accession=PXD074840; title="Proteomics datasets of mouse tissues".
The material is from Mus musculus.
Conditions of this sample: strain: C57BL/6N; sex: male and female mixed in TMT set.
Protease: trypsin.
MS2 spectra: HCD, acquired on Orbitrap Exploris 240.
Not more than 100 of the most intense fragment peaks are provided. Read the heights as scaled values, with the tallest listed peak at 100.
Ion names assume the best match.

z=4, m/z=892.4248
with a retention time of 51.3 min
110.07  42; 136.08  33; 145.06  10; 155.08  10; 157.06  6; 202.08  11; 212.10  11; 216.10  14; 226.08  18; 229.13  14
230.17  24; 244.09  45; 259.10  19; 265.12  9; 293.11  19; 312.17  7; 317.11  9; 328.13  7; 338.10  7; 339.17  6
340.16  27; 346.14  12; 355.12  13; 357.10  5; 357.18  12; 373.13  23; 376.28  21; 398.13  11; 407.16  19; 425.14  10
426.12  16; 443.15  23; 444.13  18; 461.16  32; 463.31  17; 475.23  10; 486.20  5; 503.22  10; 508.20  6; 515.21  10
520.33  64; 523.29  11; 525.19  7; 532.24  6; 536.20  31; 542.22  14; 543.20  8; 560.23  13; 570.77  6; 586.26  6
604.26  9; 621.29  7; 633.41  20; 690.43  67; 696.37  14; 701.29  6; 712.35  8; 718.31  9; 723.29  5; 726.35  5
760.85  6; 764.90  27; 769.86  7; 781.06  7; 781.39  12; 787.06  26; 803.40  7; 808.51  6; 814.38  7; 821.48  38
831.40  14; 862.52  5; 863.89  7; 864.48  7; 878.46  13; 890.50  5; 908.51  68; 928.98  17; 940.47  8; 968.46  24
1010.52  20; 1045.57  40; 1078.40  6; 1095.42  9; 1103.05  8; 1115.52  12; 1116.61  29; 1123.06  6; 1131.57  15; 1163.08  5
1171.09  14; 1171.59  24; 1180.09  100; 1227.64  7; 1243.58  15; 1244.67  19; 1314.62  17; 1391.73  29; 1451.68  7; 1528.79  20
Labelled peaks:
110.07	imm H
136.08	imm Y
145.06	b2
155.08	internal-PG
202.08	internal-NS
212.10	internal-PGG
216.10	internal-TN
226.08	internal-EN-H2O
230.17	cleaved tag
244.09	internal-EN
259.10	b3
265.12	internal-YT
293.11	internal-YE
317.11	internal-NSD
328.13	b4-H2O
339.17	internal-NEI-H2O
340.16	internal-PGGQ
346.14	b4
355.12	internal-ENE-H2O
357.18	internal-NEI
373.13	internal-ENE
376.28	y1
407.16	internal-YEN
443.15	b5-H2O
444.13	b5-NH3
461.16	b5
463.31	y2
503.22	internal-PGGQY
520.33	y3
523.29	y8^2
532.24	a6
536.20	internal-YENE
542.22	b6-H2O
543.20	b6-NH3
560.23	b6
633.41	y4
690.43	y5
696.37	y11^2
723.29	b7
764.90	y12^2
787.06	y20^3
821.48	y6
878.46	y14^2
890.50	y7-H2O
908.51	y7
928.98	y15^2
1010.52	y16^2
1045.57	y8
1078.40	b10-NH3
1095.42	b10
1103.05	y18^2
1116.61	y9
1123.06	y19-NH3^2
1131.57	y19^2
1171.09	y20-H2O^2
1171.59	y20-NH3^2
1180.09	y20^2
1227.64	y10-NH3
1244.67	y10
1391.73	y11
1528.79	y12
Top candidate: SGNSDVYENEIPGGQYTNLHFQAHSMGLGSK[+229.1629] (confidence 99%)
Formula: C151[13C]4H233N42[15N]O52S
Calculated mass: 3565.6735 Da
Precursor error: -1.0 ppm
Intensity explained: 79%
Bonds covered: 25 of 30
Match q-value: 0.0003
Precursor neutral mass: 3565.670 Da